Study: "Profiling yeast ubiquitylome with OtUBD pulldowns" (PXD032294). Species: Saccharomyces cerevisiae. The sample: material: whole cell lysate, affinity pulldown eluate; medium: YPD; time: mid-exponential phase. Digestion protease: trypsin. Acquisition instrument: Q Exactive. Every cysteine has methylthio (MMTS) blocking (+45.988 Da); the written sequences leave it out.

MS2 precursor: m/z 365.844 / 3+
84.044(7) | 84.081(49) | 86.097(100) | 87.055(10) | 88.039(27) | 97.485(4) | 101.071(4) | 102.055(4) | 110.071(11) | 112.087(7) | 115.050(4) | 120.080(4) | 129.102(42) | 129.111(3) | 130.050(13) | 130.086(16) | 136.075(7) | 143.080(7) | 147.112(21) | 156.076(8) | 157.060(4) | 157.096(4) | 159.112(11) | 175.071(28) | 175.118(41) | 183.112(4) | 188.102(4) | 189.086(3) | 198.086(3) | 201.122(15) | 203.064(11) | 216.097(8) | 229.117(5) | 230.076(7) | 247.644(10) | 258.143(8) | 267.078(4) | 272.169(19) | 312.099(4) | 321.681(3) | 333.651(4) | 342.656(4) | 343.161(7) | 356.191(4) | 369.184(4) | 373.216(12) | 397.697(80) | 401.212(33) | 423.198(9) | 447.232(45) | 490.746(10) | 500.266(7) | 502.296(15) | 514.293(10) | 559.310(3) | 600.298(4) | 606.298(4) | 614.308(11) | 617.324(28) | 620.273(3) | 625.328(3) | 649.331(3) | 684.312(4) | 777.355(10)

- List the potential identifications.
  DSVGNEYRR
Conf.: 0.99

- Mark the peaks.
  84.044 (imm E-H2O), 87.055 (imm N), 88.039 (a1), 102.055 (imm E), 112.087 (imm R-NH3), 136.075 (imm Y), 175.071 (a2), 175.118 (y1), 203.064 (b2), 247.644 (y3++), 369.184 (y5++), 397.697 (y6++), 447.232 (y7++), 490.746 (y8++), 606.298 (y4-NH3), 777.355 (y6-NH3)

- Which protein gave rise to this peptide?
  Endoplasmic reticulum vesicle protein 25 (ERV25, P54837), residues 68 to 76.